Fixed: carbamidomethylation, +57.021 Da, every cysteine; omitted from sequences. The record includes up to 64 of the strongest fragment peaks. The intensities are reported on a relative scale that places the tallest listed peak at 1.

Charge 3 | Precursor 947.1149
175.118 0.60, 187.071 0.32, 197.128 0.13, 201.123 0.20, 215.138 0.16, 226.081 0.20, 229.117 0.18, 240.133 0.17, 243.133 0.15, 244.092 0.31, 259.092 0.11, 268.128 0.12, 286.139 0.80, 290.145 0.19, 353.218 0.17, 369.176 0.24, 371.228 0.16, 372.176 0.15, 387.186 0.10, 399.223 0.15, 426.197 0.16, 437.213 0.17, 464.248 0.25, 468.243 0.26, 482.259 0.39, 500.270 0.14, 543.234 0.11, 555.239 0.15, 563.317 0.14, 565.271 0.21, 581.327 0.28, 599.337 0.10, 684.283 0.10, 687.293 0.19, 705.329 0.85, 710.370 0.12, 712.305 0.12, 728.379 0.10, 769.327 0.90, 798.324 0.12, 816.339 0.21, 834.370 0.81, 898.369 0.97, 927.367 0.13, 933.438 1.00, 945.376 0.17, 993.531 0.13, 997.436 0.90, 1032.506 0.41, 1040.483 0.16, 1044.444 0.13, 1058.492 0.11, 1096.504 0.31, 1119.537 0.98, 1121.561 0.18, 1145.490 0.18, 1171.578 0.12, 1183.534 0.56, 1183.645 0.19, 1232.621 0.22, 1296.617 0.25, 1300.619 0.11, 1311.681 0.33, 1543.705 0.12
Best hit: EGVITVEEGSGLENELSVVEGM[+15.9949]QFDR [0.99]
Theoretical neutral mass: 2838.3229 Da
Precursor error: -0.0 ppm
Intensity explained: 79%
Cleavages seen: 20 of 25
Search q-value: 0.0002
Measured neutral mass: 2838.323 Da
Order taken from the database: E1-G2, E8-G11, N14-E15
Ion assignments:
175.118,y(1)+
290.145,y(2)+
437.213,y(3)+
565.271,y(4)+
712.305,y(5)+
769.327,y(6)+
898.369,y(7)+
997.436,y(8)+
1096.504,y(9)+
1183.534,y(10)+
1296.617,y(11)+
187.071,b(2)+
286.139,b(3)+
399.223,b(4)+
500.270,b(5)+
599.337,b(6)+
728.379,b(7)+
1058.492,b(11)+
1171.578,b(12)+
1300.619,b(13)+
1543.705,b(15)+
705.329,y(6)-CH4SO+
834.370,y(7)-CH4SO+
933.438,y(8)-CH4SO+
1032.506,y(9)-CH4SO+
1119.537,y(10)-CH4SO+
1232.621,y(11)-CH4SO+
268.128,b(3)-H2O+
482.259,b(5)-H2O+
581.327,b(6)-H2O+
710.370,b(7)-H2O+
1040.483,b(11)-H2O+
371.228,a(4)+
197.128,internal-IT-H2O
201.123,internal-TV
215.138,internal-IT
226.081,internal-EN-H2O
229.117,internal-VE
243.133,internal-LE
244.092,internal-EN
259.092,internal-EE
387.186,internal-SGLE

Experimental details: Protease: trypsin. Instrument: Orbitrap Fusion Lumos (fragmentation by HCD).